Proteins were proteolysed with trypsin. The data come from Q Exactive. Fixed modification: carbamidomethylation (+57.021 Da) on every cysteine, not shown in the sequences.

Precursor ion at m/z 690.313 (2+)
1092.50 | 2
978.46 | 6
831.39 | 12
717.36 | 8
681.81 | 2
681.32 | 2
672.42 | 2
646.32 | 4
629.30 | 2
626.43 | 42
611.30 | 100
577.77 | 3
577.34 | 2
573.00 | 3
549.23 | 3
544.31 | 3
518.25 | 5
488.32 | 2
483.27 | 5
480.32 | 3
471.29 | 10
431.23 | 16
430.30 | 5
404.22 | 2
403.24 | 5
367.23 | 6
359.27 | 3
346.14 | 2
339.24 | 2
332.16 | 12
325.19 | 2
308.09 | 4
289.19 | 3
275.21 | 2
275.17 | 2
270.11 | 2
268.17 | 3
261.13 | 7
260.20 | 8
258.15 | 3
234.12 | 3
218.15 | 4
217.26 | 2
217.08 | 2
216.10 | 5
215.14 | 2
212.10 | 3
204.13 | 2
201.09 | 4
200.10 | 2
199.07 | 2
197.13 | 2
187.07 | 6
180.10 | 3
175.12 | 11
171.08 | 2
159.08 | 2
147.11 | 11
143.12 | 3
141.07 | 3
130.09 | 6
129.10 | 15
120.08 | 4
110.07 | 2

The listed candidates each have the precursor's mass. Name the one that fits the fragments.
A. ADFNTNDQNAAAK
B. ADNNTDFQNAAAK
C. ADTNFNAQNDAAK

ADTNFNAQNDAAK, choice C.

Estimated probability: 99%
Labelled peaks: imm(F) at 120.08; y1-H2O at 129.10; y1-NH3 at 130.09; y1 at 147.11; a2 at 159.08; b2 at 187.07; y2 at 218.15; b3-H2O at 270.11; y3 at 289.19; y4 at 404.22; y5 at 518.25; b5 at 549.23; y6 at 646.32; y7 at 717.36; y8 at 831.39; y9 at 978.46; y10 at 1092.50